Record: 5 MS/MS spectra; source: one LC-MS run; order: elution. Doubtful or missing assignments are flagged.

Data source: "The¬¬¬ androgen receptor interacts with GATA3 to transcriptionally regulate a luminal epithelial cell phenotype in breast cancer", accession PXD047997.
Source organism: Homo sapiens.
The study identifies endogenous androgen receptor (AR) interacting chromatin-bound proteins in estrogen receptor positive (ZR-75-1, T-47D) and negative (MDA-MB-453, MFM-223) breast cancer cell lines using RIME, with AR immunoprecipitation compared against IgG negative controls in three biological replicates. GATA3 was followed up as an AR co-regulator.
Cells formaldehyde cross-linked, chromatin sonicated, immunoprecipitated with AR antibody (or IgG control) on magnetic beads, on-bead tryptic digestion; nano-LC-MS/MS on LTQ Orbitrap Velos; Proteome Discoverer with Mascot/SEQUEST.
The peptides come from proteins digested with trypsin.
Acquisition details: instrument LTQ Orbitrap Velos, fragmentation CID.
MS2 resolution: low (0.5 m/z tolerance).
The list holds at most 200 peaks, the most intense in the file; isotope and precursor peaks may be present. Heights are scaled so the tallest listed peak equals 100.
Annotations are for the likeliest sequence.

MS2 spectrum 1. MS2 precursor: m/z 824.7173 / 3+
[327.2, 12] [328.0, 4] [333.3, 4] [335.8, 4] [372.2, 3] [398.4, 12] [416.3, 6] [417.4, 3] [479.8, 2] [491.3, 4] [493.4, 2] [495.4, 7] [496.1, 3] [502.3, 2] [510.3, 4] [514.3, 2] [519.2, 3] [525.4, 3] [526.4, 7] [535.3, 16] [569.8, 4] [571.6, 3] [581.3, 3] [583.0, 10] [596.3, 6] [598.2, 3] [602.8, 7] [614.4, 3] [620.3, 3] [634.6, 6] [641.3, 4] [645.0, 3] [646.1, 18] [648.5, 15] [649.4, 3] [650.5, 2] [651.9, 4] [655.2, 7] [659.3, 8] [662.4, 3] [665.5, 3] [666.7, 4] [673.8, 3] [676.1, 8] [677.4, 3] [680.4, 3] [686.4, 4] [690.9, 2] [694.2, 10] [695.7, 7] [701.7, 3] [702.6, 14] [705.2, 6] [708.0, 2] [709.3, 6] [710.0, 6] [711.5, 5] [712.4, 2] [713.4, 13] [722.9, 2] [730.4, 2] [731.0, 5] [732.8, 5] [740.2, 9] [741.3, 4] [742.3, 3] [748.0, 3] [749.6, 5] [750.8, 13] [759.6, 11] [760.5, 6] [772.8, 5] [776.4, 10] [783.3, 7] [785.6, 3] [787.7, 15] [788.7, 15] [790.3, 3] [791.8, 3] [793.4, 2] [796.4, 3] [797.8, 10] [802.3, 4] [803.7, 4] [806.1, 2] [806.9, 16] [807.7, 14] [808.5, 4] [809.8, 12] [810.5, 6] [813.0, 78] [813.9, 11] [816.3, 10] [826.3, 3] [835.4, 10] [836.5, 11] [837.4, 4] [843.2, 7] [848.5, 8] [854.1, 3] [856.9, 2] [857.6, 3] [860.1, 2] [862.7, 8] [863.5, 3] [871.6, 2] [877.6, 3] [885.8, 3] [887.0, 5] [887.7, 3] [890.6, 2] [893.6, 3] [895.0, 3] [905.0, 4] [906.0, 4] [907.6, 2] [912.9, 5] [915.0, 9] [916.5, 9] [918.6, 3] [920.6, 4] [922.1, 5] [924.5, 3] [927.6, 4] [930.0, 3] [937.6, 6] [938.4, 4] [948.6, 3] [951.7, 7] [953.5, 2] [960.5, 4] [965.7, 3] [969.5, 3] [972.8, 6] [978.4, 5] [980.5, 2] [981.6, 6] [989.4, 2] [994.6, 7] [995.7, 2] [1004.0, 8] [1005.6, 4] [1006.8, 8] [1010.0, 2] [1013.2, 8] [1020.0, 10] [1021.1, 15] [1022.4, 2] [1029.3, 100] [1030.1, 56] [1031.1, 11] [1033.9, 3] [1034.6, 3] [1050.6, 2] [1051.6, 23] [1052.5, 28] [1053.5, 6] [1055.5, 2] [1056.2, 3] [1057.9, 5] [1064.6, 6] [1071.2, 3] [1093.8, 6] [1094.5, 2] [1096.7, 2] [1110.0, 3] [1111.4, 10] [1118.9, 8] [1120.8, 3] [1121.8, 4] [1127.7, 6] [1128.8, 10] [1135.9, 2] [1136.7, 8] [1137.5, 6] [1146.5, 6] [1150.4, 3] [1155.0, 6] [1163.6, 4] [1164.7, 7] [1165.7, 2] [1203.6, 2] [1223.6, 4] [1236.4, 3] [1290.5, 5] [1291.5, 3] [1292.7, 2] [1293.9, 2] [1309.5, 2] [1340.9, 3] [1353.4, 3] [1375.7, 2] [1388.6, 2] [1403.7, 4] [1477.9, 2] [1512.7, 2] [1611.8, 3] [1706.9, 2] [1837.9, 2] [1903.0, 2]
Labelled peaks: y3 +N[Deamidated]AK 333.3; y5 +SD 535.3; y6 +I 648.5; y7 +T 749.6; y8 +S 836.5; y9 +T 937.6; y10 +G 994.6; y11 +G 1051.6; y12 +L 1164.7; y12^2 583.0; y20^2 1029.3; b5 416.3; b7 +PT 614.4; b10 +SSK 916.5; b15^2 740.2; b4-H2O 327.2; b13-H2O^2 646.1; b14-H2O^2 702.6; b16-H2O^2 759.6; y6+i 649.4; y8+i 837.4; y9+i 938.4; y10+i 995.7; y12+i 1165.7
Peptide call: EASGAPTSSKDNYLGGTSTISDN[Deamidated]AK - 95%
Modified residues: deamidation on N23; Calculated monoisotopic mass: 2471.1300 Da; Bond coverage: 12 of 24; Taxon: Homo sapiens; Precursor neutral mass: 2471.130 Da

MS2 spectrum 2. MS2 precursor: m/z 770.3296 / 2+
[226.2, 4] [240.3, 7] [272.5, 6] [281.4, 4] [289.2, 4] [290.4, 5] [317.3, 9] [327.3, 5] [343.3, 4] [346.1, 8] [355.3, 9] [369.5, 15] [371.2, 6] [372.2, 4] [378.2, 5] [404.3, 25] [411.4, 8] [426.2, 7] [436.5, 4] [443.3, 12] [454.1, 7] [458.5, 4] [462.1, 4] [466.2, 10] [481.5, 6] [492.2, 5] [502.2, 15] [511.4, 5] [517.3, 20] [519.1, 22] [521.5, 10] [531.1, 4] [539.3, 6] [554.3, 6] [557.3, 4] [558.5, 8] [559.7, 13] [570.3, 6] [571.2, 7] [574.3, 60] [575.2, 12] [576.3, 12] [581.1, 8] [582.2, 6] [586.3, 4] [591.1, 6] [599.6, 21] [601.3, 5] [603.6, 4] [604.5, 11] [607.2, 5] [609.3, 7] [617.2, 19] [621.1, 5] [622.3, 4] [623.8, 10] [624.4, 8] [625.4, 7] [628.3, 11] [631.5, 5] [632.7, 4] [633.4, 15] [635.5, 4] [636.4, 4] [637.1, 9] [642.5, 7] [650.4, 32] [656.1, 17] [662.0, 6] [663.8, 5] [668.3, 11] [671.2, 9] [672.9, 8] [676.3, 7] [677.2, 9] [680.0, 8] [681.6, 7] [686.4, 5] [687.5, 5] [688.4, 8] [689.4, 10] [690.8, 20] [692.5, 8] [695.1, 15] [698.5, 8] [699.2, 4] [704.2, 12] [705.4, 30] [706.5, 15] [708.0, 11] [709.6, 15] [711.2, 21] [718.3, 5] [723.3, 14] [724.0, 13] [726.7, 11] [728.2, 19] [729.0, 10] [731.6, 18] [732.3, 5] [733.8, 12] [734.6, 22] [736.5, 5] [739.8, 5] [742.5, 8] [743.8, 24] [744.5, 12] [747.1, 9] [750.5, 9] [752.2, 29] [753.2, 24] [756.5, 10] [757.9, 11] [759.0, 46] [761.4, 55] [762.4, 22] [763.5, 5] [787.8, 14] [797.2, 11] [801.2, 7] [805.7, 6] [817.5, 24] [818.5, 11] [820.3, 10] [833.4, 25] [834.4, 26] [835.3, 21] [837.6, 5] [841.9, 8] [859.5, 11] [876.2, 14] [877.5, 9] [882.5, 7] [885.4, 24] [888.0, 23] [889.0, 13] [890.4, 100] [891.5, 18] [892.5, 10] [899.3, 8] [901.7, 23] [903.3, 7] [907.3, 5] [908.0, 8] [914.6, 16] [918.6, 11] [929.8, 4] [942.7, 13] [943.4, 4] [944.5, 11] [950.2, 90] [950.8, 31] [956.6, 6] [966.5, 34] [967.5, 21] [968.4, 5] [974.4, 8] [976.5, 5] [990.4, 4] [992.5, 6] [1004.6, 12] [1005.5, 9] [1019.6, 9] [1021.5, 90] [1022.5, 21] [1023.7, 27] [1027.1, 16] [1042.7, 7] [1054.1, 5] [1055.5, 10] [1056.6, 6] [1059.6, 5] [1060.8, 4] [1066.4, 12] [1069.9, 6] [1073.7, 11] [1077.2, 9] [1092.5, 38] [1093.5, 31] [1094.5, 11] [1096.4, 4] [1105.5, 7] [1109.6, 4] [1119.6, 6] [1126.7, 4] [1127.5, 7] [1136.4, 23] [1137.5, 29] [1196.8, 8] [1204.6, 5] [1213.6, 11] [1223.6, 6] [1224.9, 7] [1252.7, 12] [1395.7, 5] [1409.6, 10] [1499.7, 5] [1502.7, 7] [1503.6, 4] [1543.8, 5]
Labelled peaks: y2 +N[Deamidated]R 290.4; y3 +N 404.3; y4 +I 517.3; y5 +G 574.3; y6 +M 705.4; y8 +GA 833.4; y9 +G 890.4; y10 +M 1021.5; y11 +A 1092.5; y12 +M 1223.6; b3 +MGQ 317.3; b5 +MA 519.1; b6 +M 650.4; b10 966.5; b12 +GI 1136.4; y5-NH3 557.3; y6-NH3 688.4; b5-NH3 502.2; b6-NH3 633.4; b7-H2O 689.4; b12-NH3 1119.6; a3 289.2; a6 622.3; prec-H2O^2 761.4; y5+i 575.2; y6+i 706.5; y9+i 891.5; b10+i 967.5; y10+i 1022.5; y11+i 1093.5
Peptide call: MGQMAMGGAMGINN[Deamidated]R - 80%; alternatively MGQMAMGGAMGIN[Deamidated]NR - 15%
Positional isomers that this scan does not fully resolve.
Taxon: Homo sapiens; Precursor neutral mass: 1538.645 Da

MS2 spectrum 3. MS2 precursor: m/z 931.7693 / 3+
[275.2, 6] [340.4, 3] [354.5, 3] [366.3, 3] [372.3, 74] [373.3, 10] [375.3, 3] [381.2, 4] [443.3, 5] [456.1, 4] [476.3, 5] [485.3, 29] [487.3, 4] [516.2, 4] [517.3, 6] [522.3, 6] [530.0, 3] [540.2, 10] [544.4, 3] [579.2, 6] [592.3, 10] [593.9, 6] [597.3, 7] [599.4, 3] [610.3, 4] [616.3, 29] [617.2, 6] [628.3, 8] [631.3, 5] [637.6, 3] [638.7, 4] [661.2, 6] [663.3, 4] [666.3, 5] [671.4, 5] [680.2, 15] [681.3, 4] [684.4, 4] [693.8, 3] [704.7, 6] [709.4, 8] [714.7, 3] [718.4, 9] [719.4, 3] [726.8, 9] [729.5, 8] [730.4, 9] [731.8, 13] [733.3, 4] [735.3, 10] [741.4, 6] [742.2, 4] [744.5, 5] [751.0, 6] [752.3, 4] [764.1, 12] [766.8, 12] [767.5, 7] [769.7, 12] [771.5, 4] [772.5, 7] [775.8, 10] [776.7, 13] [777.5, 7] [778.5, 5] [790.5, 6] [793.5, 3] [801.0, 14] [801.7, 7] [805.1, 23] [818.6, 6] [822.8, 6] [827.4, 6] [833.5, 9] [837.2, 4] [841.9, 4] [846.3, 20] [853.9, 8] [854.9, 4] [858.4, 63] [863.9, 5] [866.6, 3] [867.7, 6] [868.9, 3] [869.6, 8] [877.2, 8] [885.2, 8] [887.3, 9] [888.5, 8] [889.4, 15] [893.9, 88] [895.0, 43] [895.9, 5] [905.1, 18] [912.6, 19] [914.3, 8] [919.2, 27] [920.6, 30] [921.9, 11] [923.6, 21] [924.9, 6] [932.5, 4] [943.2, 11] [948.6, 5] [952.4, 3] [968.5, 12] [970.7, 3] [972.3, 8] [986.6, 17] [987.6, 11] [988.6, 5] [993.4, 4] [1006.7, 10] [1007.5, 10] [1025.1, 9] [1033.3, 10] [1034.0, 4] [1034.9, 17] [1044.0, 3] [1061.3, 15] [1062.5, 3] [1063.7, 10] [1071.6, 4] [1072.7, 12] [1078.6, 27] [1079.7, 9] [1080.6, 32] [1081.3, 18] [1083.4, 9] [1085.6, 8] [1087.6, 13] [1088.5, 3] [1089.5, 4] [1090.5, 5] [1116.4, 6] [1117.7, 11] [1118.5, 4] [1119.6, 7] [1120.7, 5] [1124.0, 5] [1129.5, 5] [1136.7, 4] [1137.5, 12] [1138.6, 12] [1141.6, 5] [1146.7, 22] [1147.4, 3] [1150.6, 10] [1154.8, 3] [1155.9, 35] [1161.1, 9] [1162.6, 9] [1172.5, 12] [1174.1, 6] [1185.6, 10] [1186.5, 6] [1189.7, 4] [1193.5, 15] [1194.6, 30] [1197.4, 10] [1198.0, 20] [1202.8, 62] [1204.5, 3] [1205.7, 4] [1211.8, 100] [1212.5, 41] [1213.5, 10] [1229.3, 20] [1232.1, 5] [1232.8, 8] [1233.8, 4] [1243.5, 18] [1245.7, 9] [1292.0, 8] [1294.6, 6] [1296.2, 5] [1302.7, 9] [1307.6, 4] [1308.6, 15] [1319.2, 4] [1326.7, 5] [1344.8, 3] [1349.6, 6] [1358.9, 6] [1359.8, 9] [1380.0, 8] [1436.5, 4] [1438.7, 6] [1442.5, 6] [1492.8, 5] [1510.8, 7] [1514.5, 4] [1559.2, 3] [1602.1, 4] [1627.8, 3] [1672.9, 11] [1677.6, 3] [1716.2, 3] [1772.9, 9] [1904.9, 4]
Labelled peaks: y3 +AGK 275.2; y4 +P 372.3; y5 +I 485.3; y6 +M 616.3; y8 +EI 858.4; y9 +Q 986.6; y10 +V 1085.6; y16^2 801.0; y18^2 +AN[Deamidated] 893.9; y22^2 1150.6; b12 1193.5; b14 +GG 1307.6; b16^2 +QN[Deamidated] 775.8; b22^2 1089.5; b24^2 +MI 1211.8; b16-H2O^2 766.8; b22-H2O^2 1080.6; b24-H2O^2 1202.8; b15^2 or y21^3 718.4; b18-NH3^2 or b18-H2O^2 846.3; b20^2 or y9-H2O 968.5; y12 or y24^2 1243.5; y4+i 373.3; y6+i 617.2; y9+i 987.6
Peptide call: GGPPGQFHDNAN[Deamidated]GGQN[Deamidated]GTVQEIMIPAGK - 85%
Modified residues: deamidation on N12 and deamidation on N16; Calculated monoisotopic mass: 2792.2824 Da; Bond coverage: 12 of 27; Taxon: Homo sapiens; Precursor neutral mass: 2792.286 Da

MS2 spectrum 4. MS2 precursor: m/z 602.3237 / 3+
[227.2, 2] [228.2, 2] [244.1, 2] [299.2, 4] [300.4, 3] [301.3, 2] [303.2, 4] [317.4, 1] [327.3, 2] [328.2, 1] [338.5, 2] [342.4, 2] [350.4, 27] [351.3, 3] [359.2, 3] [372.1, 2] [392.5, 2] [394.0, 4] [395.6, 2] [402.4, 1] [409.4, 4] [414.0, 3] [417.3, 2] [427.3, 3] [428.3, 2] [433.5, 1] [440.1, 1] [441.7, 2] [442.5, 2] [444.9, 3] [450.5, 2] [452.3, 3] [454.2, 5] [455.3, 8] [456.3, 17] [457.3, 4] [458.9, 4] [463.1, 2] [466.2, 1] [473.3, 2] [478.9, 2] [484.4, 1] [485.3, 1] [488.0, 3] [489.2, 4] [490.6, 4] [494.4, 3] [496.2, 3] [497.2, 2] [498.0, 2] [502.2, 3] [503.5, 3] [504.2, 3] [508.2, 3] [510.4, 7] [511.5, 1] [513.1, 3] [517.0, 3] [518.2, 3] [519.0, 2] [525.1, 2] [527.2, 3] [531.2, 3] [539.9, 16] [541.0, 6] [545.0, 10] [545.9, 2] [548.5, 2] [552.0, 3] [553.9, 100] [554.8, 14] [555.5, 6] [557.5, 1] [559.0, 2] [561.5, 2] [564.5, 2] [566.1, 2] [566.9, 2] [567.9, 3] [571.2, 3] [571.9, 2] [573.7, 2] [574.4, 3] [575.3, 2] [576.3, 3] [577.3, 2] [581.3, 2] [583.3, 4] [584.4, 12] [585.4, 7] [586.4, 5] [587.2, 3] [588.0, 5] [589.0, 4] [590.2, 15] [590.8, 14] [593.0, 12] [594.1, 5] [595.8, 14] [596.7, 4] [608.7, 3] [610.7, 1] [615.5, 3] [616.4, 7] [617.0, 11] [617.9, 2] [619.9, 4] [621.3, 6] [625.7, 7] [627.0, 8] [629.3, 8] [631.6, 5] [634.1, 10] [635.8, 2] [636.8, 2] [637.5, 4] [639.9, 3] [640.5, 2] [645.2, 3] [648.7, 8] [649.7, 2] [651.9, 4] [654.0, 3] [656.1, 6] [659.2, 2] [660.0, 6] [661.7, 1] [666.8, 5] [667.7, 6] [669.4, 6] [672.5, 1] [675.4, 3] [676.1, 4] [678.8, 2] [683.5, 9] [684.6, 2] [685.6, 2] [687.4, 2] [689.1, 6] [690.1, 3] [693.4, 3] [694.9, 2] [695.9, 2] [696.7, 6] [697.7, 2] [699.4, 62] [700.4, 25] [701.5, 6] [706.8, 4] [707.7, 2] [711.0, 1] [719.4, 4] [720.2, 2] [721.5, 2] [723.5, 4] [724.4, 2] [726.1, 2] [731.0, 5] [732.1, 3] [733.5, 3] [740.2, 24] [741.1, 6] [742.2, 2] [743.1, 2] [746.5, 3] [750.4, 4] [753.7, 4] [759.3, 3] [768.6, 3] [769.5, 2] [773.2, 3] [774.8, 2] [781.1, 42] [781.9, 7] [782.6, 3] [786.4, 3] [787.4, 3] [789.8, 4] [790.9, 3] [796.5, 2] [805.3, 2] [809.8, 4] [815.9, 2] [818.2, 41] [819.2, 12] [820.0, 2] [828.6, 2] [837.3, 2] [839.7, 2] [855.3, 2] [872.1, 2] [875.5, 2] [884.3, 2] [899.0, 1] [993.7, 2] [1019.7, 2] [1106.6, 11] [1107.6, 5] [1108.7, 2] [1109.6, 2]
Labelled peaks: y6 699.4; y6^2 350.4; y7 +S 786.4; y13^2 740.2; y15^2 +GV 818.2; b4 327.3; b5 +E 456.3; b11 1106.6; b11^2 553.9; y5-H2O 584.4; b11-H2O^2 or y4 545.0; b5+i 457.3; y6+i 700.4; b11+i 1107.6
Peptide call: GLGVEALEHLSPGEQLR - 99%
Modified residues: none; Calculated monoisotopic mass: 1803.9479 Da; Bond coverage: 5 of 16; Taxon: Homo sapiens; Precursor neutral mass: 1803.949 Da

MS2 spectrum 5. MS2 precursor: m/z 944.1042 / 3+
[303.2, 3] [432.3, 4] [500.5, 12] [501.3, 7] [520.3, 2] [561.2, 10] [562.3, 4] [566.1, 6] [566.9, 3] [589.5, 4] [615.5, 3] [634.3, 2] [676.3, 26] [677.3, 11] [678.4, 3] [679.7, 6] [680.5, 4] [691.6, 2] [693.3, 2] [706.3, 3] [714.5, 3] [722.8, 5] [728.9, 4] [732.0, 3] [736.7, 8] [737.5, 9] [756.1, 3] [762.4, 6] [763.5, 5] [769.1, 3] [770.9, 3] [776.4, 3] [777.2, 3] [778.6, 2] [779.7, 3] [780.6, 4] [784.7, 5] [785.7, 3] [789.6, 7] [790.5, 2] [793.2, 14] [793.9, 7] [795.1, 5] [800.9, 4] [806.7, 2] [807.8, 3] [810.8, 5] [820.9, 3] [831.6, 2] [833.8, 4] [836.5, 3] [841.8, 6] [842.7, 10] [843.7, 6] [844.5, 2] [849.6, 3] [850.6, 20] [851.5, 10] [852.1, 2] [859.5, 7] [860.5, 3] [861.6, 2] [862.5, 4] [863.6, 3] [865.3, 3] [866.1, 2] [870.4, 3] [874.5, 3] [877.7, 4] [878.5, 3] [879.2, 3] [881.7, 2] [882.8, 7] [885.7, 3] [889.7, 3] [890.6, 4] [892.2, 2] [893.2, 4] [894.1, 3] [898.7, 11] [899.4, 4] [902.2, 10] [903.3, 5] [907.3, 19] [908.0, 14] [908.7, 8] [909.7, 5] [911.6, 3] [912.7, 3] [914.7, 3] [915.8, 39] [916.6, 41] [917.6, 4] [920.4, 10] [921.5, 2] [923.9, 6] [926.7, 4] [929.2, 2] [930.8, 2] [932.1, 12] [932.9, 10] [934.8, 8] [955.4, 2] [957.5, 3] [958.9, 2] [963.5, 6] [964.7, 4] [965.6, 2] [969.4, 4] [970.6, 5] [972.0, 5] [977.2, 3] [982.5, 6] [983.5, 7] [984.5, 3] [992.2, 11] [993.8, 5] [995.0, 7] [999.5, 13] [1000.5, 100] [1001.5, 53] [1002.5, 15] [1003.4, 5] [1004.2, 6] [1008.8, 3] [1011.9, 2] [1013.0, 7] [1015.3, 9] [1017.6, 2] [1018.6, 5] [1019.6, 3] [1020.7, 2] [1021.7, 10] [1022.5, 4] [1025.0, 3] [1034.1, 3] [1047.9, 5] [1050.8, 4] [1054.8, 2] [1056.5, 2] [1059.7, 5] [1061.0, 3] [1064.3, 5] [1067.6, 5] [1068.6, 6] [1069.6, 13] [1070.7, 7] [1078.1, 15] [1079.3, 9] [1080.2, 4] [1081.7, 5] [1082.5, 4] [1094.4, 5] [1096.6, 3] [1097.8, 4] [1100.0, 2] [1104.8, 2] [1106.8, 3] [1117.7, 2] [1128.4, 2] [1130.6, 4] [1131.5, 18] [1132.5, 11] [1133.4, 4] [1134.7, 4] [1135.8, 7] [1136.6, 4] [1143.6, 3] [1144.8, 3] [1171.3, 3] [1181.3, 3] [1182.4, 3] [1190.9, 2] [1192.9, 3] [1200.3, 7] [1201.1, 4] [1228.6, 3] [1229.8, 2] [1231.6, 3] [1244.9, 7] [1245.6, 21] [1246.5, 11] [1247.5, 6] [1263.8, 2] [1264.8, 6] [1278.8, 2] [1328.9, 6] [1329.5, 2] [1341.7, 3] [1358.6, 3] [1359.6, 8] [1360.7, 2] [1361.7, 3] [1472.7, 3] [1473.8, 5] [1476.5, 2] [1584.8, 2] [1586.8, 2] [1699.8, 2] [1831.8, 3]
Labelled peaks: y2 +QR 303.2; y4 +EE 561.2; y5 +N[Deamidated] 676.3; y8 +PNL 1000.5; y9 +M 1131.5; y10 +N 1245.6; y11 +L 1358.6; b5 634.3; b8 +QSA 920.4; b9 +F 1067.6; b11 +YE 1359.6; b12 +I 1472.7; b13^2 +L 793.2; b14 +N 1699.8; b14^2 850.6; b15^2 +M 915.8; b17^2 +PN 1021.7; b18^2 +L 1078.1; b15-H2O^2 or b15-NH3^2 907.3; y4+i 562.3; y5+i 677.3; b8+i 921.5; y8+i 1001.5; y9+i 1132.5; y10+i 1246.5; b11+i 1360.7
Peptide call: FN[Deamidated]KDQQSAFYEILNMPNLN[Deamidated]EEQR - 45%; alternatively FNKDQ[Deamidated]QSAFYEILNMPNLN[Deamidated]EEQR - 20%; alternatively FNKDQQ[Deamidated]SAFYEILNMPNLN[Deamidated]EEQR - 20%
Positional isomers that this scan does not fully resolve.
Taxon: Staphylococcus aureus; Precursor neutral mass: 2829.291 Da